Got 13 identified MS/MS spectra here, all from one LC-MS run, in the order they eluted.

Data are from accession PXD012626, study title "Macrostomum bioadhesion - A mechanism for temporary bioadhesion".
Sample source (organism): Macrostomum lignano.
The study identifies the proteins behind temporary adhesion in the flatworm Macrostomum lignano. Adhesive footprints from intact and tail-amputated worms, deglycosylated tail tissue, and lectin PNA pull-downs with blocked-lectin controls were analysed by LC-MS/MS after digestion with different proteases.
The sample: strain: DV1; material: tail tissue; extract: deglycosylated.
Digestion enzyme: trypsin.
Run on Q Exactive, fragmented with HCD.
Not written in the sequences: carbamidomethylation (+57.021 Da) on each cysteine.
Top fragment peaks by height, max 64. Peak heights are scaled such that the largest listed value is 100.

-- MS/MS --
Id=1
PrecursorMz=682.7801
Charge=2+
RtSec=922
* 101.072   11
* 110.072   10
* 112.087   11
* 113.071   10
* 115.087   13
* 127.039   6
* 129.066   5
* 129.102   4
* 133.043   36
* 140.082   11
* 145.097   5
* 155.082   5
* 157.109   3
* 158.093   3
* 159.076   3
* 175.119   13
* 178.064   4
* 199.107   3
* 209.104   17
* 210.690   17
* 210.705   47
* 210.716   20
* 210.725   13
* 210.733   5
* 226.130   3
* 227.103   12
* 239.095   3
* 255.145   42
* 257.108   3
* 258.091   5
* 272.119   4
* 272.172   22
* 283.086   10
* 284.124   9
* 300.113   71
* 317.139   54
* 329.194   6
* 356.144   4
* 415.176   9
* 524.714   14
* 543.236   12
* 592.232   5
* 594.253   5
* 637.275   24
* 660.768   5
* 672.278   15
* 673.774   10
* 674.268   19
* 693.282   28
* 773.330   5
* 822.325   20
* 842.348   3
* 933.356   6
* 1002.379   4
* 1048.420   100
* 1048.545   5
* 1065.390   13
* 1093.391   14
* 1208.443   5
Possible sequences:
1. CRPEETCCPR [very high, 99%]
Ion assignments: imm. R-NH3 at 112.087, a1 at 133.043, y1-H2O at 157.109, y1-NH3 at 158.093, y1 at 175.119, int. PE-CO at 199.107, int. PE at 227.103, y2-NH3 at 255.145, int. CP at 258.091, y2 at 272.172, b2-NH3 at 300.113, b2 at 317.139, int. PEE at 356.144, y3-NH3 at 415.176, y8++ at 524.714, b4 at 543.236, y4 at 592.232, y9-NH3++ at 594.253, b5 at 672.278, precursor-H2O++ at 673.774, precursor-NH3++ at 674.268, y5 at 693.282, b6 at 773.330, y6 at 822.325, b7 at 933.356, y8 at 1048.420, a8 at 1065.390, b8 at 1093.391

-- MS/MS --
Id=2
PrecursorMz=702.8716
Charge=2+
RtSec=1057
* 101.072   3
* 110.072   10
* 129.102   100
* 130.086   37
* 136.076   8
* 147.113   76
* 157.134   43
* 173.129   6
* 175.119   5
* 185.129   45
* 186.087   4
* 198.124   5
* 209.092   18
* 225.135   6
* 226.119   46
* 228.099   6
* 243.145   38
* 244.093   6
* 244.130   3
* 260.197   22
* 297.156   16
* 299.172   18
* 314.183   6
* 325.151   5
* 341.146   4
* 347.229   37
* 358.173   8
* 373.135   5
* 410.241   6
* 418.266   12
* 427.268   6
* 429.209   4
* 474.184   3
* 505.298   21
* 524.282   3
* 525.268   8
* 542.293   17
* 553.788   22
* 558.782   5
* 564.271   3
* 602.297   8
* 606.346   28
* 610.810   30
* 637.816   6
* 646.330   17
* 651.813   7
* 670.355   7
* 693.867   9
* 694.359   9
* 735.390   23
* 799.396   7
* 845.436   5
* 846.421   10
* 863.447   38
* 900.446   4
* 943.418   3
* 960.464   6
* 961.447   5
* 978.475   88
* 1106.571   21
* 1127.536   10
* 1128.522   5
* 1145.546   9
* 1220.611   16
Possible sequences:
1. LANKDQETSASIK [very high, 99%]
Ion assignments: imm. Q at 101.072, y1-H2O at 129.102, y1-NH3 at 130.086, y1 at 147.113, a2 at 157.134, b2 at 185.129, int. AN at 186.087, int. NK at 243.145, int. DQ at 244.093, int. KD at 244.130, y2 at 260.197, b3 at 299.172, int. ANK at 314.183, y3 at 347.229, int. NKD at 358.173, int. DQE at 373.135, b4-NH3 at 410.241, y4 at 418.266, b4 at 427.268, int. ANKD at 429.209, int. DQET at 474.184, y5 at 505.298, b5-H2O at 524.282, b5-NH3 at 525.268, b5 at 542.293, y10++ at 553.788, b11-H2O++ at 564.271, y11-NH3++ at 602.297, y6 at 606.346, y11++ at 610.810, y12-NH3++ at 637.816, y12++ at 646.330, b6 at 670.355, precursor-H2O++ at 693.867, precursor-NH3++ at 694.359, y7 at 735.390, b7 at 799.396, y8-H2O at 845.436, y8-NH3 at 846.421, y8 at 863.447, b8 at 900.446, y9-H2O at 960.464, y9-NH3 at 961.447, y9 at 978.475, y10 at 1106.571, b11-H2O at 1127.536, b11-NH3 at 1128.522, b11 at 1145.546, y11 at 1220.611

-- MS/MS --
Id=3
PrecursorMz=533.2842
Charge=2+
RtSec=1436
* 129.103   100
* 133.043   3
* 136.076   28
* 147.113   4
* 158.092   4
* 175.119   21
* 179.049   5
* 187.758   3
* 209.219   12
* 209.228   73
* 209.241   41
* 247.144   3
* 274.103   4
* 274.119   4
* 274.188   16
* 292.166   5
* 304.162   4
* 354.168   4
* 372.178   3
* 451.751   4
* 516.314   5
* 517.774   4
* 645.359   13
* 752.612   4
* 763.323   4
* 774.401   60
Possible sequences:
1. YKEELEVR [very high, 99%]
Ion assignments: imm. Y at 136.076, y1-NH3 at 158.092, y1 at 175.119, y2 at 274.188, b2 at 292.166, int. EEL-H2O at 354.168, int. EEL at 372.178, y7++ at 451.751, y4 at 516.314, y5 at 645.359, y6 at 774.401

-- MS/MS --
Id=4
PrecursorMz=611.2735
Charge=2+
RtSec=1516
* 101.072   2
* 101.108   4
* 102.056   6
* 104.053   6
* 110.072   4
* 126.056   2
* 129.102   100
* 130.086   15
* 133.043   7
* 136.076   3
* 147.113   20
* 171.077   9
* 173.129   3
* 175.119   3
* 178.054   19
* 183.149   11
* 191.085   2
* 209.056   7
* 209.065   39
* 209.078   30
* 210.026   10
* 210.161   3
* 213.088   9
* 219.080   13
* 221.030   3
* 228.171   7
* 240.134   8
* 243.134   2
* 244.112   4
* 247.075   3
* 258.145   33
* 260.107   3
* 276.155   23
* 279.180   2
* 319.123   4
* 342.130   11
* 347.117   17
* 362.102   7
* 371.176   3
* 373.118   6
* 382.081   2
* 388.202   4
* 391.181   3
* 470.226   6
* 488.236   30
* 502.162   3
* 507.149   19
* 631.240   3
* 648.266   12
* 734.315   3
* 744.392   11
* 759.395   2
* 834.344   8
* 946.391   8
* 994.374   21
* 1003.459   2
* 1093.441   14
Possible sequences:
1. KVCWCPDEK [very high, 99%]
Ion assignments: a1 at 101.108, imm. E at 102.056, y1-H2O at 129.102, y1-NH3 at 130.086, imm. C(cam) at 133.043, y1 at 147.113, b2-H2O at 210.161, b2 at 228.171, y2-H2O at 258.145, y2 at 276.155, int. PDE at 342.130, b3-NH3 at 371.176, int. CPD at 373.118, b3 at 388.202, y3 at 391.181, y4-H2O at 470.226, y4 at 488.236, int. CPDE at 502.162, int. CWC at 507.149, y5-NH3 at 631.240, y5 at 648.266, b5 at 734.315, y6 at 834.344, b7 at 946.391, y7 at 994.374, y8 at 1093.441

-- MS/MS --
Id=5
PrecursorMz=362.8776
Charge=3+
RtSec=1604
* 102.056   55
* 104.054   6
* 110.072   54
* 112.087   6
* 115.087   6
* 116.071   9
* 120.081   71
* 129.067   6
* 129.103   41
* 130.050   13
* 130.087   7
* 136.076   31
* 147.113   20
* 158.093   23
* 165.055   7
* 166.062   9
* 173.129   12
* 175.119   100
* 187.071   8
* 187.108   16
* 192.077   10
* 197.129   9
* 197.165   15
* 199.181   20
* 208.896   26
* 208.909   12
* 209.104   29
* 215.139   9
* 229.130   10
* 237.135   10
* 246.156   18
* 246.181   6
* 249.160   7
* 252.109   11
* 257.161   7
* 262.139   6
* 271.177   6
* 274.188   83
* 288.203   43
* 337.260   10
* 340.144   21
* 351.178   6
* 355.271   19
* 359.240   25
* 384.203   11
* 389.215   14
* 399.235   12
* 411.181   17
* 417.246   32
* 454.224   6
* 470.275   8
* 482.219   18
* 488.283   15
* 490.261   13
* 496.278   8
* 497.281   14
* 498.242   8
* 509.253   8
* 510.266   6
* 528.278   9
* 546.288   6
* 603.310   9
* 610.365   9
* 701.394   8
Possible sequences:
1. KLLEGEEIR [very high, 99%]
Ion assignments: imm. E at 102.056, imm. R-NH3 at 112.087, y1-NH3 at 158.093, y1 at 175.119, y2-NH3 at 271.177, y2 at 288.203, b3-H2O at 337.260, b3 at 355.271, y3-H2O at 399.235, y3 at 417.246, y4-H2O at 528.278, y4 at 546.288, y5 at 603.310

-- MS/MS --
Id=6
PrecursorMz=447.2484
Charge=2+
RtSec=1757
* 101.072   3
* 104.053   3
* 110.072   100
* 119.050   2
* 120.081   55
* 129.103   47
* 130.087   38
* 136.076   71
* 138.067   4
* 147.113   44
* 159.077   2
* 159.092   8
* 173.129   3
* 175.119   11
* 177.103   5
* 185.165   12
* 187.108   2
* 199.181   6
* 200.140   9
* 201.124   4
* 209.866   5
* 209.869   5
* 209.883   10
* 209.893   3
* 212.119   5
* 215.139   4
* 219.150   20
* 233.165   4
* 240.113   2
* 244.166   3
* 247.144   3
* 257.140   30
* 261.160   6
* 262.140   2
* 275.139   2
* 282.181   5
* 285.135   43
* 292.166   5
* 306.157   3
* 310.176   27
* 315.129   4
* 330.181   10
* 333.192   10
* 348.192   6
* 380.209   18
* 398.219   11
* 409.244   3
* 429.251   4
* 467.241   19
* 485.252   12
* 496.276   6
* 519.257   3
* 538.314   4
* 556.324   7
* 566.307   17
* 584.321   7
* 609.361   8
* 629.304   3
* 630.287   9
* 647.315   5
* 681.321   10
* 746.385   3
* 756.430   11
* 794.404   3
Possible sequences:
1. HFLSVYK [very high, 99%]
Ion assignments: imm. H at 110.072, imm. F at 120.081, y1-H2O at 129.103, y1-NH3 at 130.087, imm. Y at 136.076, y1 at 147.113, int. LS-CO at 173.129, int. SV at 187.108, int. LS at 201.124, int. FL-CO at 233.165, a2 at 257.140, int. FL at 261.160, b2 at 285.135, y2-H2O at 292.166, y2 at 310.176, int. FLS-H2O at 330.181, int. FLS at 348.192, b3-H2O at 380.209, b3 at 398.219, y3 at 409.244, b4-H2O at 467.241, b4 at 485.252, y4 at 496.276, a5 at 556.324, b5-H2O at 566.307, b5 at 584.321, y5 at 609.361, y6 at 756.430

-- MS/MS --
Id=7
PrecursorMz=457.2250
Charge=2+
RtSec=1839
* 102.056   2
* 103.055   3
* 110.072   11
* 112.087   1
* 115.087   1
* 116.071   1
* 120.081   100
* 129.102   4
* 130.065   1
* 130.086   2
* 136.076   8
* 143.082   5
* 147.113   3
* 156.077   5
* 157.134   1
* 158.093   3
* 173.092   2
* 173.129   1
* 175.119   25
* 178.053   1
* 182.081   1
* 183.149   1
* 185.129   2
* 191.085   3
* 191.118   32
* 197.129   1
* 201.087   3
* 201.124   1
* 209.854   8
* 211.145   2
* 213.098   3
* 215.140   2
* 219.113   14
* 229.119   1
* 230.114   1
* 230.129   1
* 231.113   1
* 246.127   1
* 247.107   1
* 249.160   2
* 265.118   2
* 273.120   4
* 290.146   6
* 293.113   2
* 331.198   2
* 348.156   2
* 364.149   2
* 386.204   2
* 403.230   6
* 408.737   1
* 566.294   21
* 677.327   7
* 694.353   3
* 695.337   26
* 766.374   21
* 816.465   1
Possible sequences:
1. FAEYIDR [very high, 99%]
Ion assignments: imm. E at 102.056, imm. R-NH3 at 112.087, imm. F at 120.081, imm. Y at 136.076, y1-NH3 at 158.093, int. AE-CO at 173.092, y1 at 175.119, a2 at 191.118, int. AE at 201.087, int. ID-CO at 201.124, b2 at 219.113, int. ID at 229.119, int. EY-CO at 265.118, y2-NH3 at 273.120, y2 at 290.146, int. EY at 293.113, b3 at 348.156, int. AEY at 364.149, y3-NH3 at 386.204, y3 at 403.230, y4 at 566.294, y5-H2O at 677.327, y5 at 695.337, y6 at 766.374

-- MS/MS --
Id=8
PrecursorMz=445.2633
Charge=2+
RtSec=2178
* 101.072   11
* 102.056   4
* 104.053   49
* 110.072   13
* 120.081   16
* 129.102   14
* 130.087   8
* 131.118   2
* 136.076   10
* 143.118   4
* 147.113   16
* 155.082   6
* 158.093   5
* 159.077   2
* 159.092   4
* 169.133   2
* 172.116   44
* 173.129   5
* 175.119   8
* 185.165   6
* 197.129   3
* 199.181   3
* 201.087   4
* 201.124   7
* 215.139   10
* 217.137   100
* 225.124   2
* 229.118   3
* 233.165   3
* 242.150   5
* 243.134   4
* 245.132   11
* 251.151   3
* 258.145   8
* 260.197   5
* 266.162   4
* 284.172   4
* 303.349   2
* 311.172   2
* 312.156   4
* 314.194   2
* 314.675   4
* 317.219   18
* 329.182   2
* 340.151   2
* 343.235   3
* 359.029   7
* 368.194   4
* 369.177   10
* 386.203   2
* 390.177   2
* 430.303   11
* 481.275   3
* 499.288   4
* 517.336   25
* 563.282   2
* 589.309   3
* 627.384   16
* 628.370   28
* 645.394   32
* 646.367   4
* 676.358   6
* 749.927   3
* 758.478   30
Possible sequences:
1. MLQSLGLK [very high, 99%]
Ion assignments: imm. Q at 101.072, imm. M at 104.053, y1-H2O at 129.102, y1-NH3 at 130.087, y1 at 147.113, int. SL-CO at 173.129, int. SL at 201.124, a2 at 217.137, int. LQ at 242.150, b2 at 245.132, int. SLG at 258.145, y2 at 260.197, int. LQS-H2O at 311.172, y6-H2O++ at 314.194, y3 at 317.219, int. LQS at 329.182, int. QSLG at 386.203, y4 at 430.303, y5 at 517.336, y6-H2O at 627.384, y6-NH3 at 628.370, y6 at 645.394, y7 at 758.478

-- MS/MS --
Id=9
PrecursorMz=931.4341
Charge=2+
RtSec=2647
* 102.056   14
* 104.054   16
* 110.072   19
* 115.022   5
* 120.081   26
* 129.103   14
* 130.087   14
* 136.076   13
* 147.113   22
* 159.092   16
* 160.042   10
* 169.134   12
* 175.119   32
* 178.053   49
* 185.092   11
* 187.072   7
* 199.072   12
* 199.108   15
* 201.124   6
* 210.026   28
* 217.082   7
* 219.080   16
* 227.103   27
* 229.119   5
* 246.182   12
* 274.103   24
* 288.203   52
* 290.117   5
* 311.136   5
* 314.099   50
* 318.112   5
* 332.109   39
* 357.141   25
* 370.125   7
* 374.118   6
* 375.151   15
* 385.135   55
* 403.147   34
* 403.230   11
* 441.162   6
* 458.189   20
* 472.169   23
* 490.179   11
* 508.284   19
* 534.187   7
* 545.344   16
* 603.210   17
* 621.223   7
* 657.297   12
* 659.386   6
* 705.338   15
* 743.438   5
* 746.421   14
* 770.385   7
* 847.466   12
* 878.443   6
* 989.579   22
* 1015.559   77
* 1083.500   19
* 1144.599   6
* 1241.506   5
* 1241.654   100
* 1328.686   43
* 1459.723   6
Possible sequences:
1. ESDAMSPEPATSNWLVK [very high, 99%]
Ion assignments: a1 at 102.056, imm. M at 104.054, y1-H2O at 129.103, y1-NH3 at 130.087, y1 at 147.113, imm. W at 159.092, int. SP at 185.092, int. DA at 187.072, b2-H2O at 199.072, int. PE-CO at 199.108, b2 at 217.082, int. MS at 219.080, int. PE at 227.103, y2 at 246.182, int. SDA at 274.103, int. AMS at 290.117, b3-H2O at 314.099, int. DAM at 318.112, b3 at 332.109, a4 at 375.151, b4-H2O at 385.135, b4 at 403.147, y9++ at 508.284, b5 at 534.187, y4 at 545.344, b6-H2O at 603.210, b6 at 621.223, int. PATSNW at 657.297, y5 at 659.386, y6 at 746.421, y7 at 847.466, y9 at 1015.559, y10 at 1144.599, y11 at 1241.654, y12 at 1328.686, y13 at 1459.723

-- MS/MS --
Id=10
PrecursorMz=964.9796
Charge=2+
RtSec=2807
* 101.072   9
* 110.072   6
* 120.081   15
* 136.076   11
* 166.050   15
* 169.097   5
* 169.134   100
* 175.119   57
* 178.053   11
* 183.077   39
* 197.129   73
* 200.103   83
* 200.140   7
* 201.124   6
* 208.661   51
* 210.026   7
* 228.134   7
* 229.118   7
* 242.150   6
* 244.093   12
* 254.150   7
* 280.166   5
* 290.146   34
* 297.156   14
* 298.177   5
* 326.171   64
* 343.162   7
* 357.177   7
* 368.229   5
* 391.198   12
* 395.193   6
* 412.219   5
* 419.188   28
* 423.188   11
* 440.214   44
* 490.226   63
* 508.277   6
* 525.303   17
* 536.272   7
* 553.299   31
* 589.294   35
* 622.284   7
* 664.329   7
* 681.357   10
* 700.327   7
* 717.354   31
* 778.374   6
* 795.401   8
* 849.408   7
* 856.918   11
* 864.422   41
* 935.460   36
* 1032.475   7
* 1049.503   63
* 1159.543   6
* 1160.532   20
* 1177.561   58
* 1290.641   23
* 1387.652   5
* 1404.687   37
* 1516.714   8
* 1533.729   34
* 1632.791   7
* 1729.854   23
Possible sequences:
1. AQPVENLQNAFQVAEDR [very high, 99%]
Ion assignments: imm. Q at 101.072, imm. F at 120.081, int. PV-CO at 169.134, y1 at 175.119, b2-NH3 at 183.077, int. PV at 197.129, b2 at 200.103, int. NL-CO at 200.140, int. VE-CO at 201.124, int. NL at 228.134, int. VE at 229.118, int. LQ at 242.150, int. EN at 244.093, y2 at 290.146, b3 at 297.156, int. PVE at 326.171, int. VEN at 343.162, int. ENL at 357.177, y3 at 419.188, int. PVEN at 440.214, y4 at 490.226, int. PVENL at 553.299, y5 at 589.294, b6-NH3 at 622.284, int. PVENLQ at 681.357, y6-NH3 at 700.327, y6 at 717.354, y15-NH3++ at 856.918, y7 at 864.422, y8 at 935.460, y9-NH3 at 1032.475, y9 at 1049.503, y10-H2O at 1159.543, y10-NH3 at 1160.532, y10 at 1177.561, y11 at 1290.641, y12-NH3 at 1387.652, y12 at 1404.687, y13-NH3 at 1516.714, y13 at 1533.729, y14 at 1632.791, y15 at 1729.854

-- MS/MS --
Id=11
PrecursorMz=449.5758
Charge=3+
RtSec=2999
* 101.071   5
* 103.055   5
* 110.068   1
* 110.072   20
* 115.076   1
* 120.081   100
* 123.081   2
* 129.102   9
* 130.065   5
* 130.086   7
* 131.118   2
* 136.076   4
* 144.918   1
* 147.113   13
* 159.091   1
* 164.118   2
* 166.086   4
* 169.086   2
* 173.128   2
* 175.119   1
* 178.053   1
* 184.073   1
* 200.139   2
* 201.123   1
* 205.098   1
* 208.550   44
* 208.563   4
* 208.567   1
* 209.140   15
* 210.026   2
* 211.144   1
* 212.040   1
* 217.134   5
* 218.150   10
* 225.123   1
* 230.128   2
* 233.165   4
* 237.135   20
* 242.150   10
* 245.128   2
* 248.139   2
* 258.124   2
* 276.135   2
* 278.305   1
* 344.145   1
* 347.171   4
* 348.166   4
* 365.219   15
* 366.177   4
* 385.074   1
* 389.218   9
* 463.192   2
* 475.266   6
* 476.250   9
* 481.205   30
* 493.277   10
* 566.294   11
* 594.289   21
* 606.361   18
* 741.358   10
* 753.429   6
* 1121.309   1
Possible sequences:
1. HVEDLFLQFAK [very high, 99%]
Ion assignments: imm. Q at 101.071, imm. H at 110.072, imm. F at 120.081, y1-H2O at 129.102, y1-NH3 at 130.086, y1 at 147.113, y2-H2O at 200.139, y2-NH3 at 201.123, a2 at 209.140, y2 at 218.150, b2 at 237.135, int. LQ at 242.150, int. QF-CO at 248.139, int. QF at 276.135, int. VED at 344.145, int. QFA at 347.171, b3-H2O at 348.166, y3 at 365.219, b3 at 366.177, int. FLQ at 389.218, b4-H2O at 463.192, y4-H2O at 475.266, y4-NH3 at 476.250, b4 at 481.205, y4 at 493.277, a5 at 566.294, b5 at 594.289, y5 at 606.361, b6 at 741.358, y6 at 753.429

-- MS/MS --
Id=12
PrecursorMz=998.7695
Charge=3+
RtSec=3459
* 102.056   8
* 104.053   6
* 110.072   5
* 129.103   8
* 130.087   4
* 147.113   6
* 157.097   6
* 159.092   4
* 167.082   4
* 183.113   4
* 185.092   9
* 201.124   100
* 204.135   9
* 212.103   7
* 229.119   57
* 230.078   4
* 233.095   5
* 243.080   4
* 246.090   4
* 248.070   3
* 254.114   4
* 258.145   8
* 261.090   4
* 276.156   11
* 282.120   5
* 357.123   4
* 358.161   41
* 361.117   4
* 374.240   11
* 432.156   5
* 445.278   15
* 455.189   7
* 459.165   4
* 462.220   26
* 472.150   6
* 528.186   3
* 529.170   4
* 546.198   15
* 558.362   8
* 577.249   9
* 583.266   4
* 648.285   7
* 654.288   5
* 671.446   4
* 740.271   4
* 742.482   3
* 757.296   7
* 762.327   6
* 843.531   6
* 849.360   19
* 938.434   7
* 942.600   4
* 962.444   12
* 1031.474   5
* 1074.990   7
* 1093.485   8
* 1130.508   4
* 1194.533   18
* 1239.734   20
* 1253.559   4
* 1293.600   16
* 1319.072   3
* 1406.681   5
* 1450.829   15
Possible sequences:
1. DLEMNDQSWGMGSHIVTMLSNADGEEK [very high, 99%]
Ion assignments: imm. E at 102.056, imm. M at 104.053, imm. H at 110.072, y1-H2O at 129.103, y1-NH3 at 130.087, y1 at 147.113, imm. W at 159.092, a2 at 201.124, b2 at 229.119, int. ND at 230.078, int. TM at 233.095, int. EM-H2O at 243.080, int. MN at 246.090, y2-H2O at 258.145, int. EM at 261.090, y2 at 276.156, int. GSH at 282.120, b3 at 358.161, int. MND at 361.117, y4 at 462.220, y5 at 577.249, y6 at 648.285, y7 at 762.327, y8 at 849.360, y18++ at 938.434, y9 at 962.444, y19++ at 1031.474, y20++ at 1074.990, y10 at 1093.485, y21-NH3++ at 1130.508, y11 at 1194.533, y23++ at 1253.559, y12 at 1293.600, y24++ at 1319.072, y13 at 1406.681
Probably co-isolated: SPSCNPNPAEVTALIAGLGK, 2+, precursor 998.51. Ions: b2 at 185.092, y2 at 204.135, y4 at 374.240, b4 at 432.156, y5 at 445.278, b5 at 546.198, y6 at 558.362, y7 at 671.446, y8 at 742.482, b7 at 757.296, y9 at 843.531, y10 at 942.600, y13 at 1239.734, y15 at 1450.829

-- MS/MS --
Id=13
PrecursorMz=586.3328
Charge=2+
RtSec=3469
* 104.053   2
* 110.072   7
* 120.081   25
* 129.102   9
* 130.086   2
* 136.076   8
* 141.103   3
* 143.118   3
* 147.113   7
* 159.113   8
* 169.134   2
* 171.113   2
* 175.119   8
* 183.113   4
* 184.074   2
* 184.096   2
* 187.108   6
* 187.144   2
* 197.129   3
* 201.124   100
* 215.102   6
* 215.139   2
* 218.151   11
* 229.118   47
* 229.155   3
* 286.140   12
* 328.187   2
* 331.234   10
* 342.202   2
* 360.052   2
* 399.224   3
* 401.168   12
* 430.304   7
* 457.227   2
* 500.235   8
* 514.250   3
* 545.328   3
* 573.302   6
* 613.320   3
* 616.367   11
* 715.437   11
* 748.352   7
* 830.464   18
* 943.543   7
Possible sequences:
1. DLLDVADVLAK [very high, 99%]
Ion assignments: y1-H2O at 129.102, y1-NH3 at 130.086, int. VA-CO at 143.118, y1 at 147.113, int. VA at 171.113, int. DV-CO at 187.108, a2 at 201.124, int. DV at 215.102, y2 at 218.151, b2 at 229.118, int. DVA at 286.140, int. LDV at 328.187, y3 at 331.234, b3 at 342.202, int. LDVA at 399.224, int. DVAD at 401.168, y4 at 430.304, b4 at 457.227, y5 at 545.328, y6 at 616.367, y7 at 715.437, y8 at 830.464, y9 at 943.543